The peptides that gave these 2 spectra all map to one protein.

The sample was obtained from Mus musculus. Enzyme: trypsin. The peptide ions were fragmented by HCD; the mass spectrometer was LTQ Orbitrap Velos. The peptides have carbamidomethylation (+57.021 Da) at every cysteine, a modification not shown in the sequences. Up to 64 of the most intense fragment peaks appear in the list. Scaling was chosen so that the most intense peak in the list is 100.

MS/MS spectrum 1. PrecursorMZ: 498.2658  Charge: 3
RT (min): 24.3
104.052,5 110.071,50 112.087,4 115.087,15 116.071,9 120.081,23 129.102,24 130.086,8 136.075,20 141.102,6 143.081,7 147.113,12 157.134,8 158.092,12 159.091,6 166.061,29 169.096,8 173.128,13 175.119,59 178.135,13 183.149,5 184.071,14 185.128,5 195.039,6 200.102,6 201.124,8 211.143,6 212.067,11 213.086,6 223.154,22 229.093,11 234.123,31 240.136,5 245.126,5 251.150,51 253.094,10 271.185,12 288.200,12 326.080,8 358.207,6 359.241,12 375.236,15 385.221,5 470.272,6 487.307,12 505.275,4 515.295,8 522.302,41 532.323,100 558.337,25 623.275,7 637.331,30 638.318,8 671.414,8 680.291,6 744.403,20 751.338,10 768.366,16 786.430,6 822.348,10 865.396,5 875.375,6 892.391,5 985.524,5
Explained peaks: 175.119 = y1; 288.200 = y2; 359.241 = y3; 487.307 = y4; 558.337 = y5; 671.414 = y6; 985.524 = y9; 143.081 = b2; 623.275 = b6; 751.338 = b7; 158.092 = y1-NH3; 470.272 = y4-NH3; 115.087 = a2; 110.071 = H immonium; 112.087 = R-NH3 immonium
Candidate: AALDHDQALAQAIR
Reliability: 0.99
Runners-up: nothing close

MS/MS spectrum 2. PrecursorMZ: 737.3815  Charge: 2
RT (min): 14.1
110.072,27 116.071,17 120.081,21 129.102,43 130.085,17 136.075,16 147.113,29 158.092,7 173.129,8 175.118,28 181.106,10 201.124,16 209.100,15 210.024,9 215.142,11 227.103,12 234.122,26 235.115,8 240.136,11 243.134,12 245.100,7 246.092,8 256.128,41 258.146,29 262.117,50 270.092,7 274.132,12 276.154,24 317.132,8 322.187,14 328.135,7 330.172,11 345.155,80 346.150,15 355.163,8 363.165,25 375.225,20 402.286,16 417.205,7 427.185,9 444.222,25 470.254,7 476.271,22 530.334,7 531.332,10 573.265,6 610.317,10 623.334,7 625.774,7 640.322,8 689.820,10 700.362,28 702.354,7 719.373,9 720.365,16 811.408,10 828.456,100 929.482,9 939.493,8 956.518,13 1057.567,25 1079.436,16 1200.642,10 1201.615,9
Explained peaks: 147.113 = y1; 402.286 = y3; 531.332 = y4; 828.456 = y7; 956.518 = y8; 1057.567 = y9; 1200.642 = y10; 417.205 = b4; 129.102 = y1-H2O; 130.085 = y1-NH3; 939.493 = y8-NH3; 470.254 = y8-NH3++; 256.128 = b3-H2O; 427.185 = int(PAEE)
Candidate: SSVE[Methyl]TQPAEEVRK
Reliability: 0.90
Runners-up: nothing close

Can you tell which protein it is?
Band 4.1-like protein 2 (Epb41l2, O70318).

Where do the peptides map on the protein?
SSVETQPAEEVRK (152-164), AALDHDQALAQAIR (947-960).

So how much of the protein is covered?
They account for 27 of the protein's 988 residues (3%).